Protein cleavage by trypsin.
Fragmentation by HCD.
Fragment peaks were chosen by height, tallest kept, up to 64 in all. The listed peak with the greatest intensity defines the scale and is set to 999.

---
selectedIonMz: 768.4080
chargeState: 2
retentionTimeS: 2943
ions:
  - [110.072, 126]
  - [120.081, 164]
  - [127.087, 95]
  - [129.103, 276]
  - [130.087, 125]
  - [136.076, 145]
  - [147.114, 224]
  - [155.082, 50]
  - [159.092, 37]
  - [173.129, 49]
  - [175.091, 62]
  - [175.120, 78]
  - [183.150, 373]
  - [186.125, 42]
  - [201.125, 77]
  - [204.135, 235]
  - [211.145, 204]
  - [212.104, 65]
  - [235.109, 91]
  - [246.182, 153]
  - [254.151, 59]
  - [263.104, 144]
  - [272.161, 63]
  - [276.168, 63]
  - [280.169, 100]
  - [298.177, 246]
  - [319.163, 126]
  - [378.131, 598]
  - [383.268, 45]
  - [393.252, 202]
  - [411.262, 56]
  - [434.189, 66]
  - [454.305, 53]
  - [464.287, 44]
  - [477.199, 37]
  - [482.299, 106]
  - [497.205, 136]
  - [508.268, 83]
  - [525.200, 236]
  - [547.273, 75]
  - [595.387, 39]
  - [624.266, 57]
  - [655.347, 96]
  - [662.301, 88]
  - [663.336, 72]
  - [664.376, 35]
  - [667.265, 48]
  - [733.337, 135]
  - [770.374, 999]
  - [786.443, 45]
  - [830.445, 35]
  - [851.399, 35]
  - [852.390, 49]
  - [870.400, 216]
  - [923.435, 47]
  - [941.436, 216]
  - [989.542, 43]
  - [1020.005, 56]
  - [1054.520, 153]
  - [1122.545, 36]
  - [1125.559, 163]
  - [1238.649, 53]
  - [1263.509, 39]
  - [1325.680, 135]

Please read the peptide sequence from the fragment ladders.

Taking the precursor at m/z 768.4080 with its charge of 2+, we get a neutral mass of 1534.801 Da.

y-ion series, C-terminus onward, starting at 19.018 (water plus a proton):
y1 147.114: +128.096 = K
y2 204.135: +57.021 = G
y3 319.163: +115.028 = D
y4 434.189: +115.026 = D
y5 547.273: +113.084 = L/I
y6 662.301: +115.028 = D
y7 733.337: +71.036 = A
y8 870.400: +137.063 = H
y9 941.436: +71.036 = A
y10 1054.520: +113.084 = L/I
y11 1125.559: +71.039 = A
y12 1238.649: +113.090 = L/I
y13 1325.680: +87.031 = S
Difference between MH+ and the last y ion: 210.13 = possibly L/I + P

b ladder, starting at 1.007 for a proton, read from the N-terminus:
b2 211.145: +210.138 = possibly L/I + P
b3 298.177: +87.032 = S
b4 411.262: +113.085 = L/I
b5 482.299: +71.037 = A
b6 595.387: +113.088 = L/I
b? 989.542: +394.155 = a gap that this step does not resolve

The steps fix [210.138]SLALAHADLDDGK, where a mass stands for residues that they leave open. Read L as L or I.

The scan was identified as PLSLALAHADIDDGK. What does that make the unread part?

The gap of 210.138 is PL, calculated 210.137.
Whole peptide: calculated 1534.799 Da, measured 1534.801.

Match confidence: 0.99
Assigned peaks:
mz,ion
147.114,y1
204.135,y2
319.163,y3
434.189,y4
547.273,y5
662.301,y6
733.337,y7
870.400,y8
941.436,y9
1054.520,y10
1125.559,y11
1238.649,y12
1325.680,y13
663.336,y13 2+
211.145,b2
298.177,b3
411.262,b4
482.299,b5
595.387,b6
989.542,b10
129.103,y1-H2O
130.087,y1-NH3
186.125,y2-H2O
852.390,y8-H2O
280.169,b3-H2O
393.252,b4-H2O
464.287,b5-H2O
183.150,a2
383.268,a4
454.305,a5
173.129,int(LS-CO)
201.125,int(LS)
254.151,int(SLA-H2O)
272.161,int(SLA)
110.072,imm(H)